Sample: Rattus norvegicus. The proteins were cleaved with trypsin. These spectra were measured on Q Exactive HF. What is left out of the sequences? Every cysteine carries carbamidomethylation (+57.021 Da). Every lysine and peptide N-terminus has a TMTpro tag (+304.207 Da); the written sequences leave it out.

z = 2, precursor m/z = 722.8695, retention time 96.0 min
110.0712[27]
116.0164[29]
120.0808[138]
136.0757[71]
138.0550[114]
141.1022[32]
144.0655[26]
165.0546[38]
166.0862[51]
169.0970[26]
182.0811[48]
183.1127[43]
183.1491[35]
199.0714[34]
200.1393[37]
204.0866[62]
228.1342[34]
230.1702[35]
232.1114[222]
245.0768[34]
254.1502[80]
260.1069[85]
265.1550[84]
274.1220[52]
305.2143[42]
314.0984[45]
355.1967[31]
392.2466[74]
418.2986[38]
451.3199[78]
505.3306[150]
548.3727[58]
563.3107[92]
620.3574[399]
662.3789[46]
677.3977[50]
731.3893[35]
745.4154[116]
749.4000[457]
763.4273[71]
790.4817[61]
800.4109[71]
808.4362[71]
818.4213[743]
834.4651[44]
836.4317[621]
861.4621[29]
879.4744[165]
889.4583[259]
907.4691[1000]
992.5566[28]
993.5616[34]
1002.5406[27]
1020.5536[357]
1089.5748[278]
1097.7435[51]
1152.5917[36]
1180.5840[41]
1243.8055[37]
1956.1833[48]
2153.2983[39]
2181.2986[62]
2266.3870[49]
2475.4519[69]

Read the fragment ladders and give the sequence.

The precursor is at m/z 722.8695, its charge is 2+, and its neutral mass is 1443.724 Da.

The b series goes from the N-terminus, and its starting value is a proton (1.007):
b1 392.2466: +391.2393 = S with the terminal +304.21
b2 505.3306: +113.0840 = L/I
b3 620.3574: +115.0268 = D
b4 749.4000: +129.0426 = E
b5 836.4317: +87.0317 = S
b6 907.4691: +71.0374 = A
b7 1020.5536: +113.0845 = L/I
b8 1180.5840: +160.0304 = C(+57.02)
Taking water and the last b ion from MH+ leaves 246.14 = possibly F + V

That gives SLDESALC[246.14 Da]; these steps do not settle the rest. L is written for L/I.

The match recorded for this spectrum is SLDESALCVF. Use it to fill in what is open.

246.14: VF, 246.137 by calculation
Total: 1443.724 Da calculated, 1443.724 Da from the precursor.

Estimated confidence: 99%
Peaks accounted for:
120.0808 → F immonium
166.0862 → y1
232.1114 → internal-CV-CO
245.0768 → internal-DE
260.1069 → internal-CV
265.1550 → y2
274.1220 → internal-LC
305.2143 → tag ion
392.2466 → b1
505.3306 → b2
620.3574 → b3
731.3893 → b4-H2O
749.4000 → b4
808.4362 → a5
818.4213 → b5-H2O
836.4317 → b5
879.4744 → a6
889.4583 → b6-H2O
907.4691 → b6
992.5566 → a7
993.5616 → a7 isotope
1002.5406 → b7-H2O
1020.5536 → b7
1152.5917 → a8
1180.5840 → b8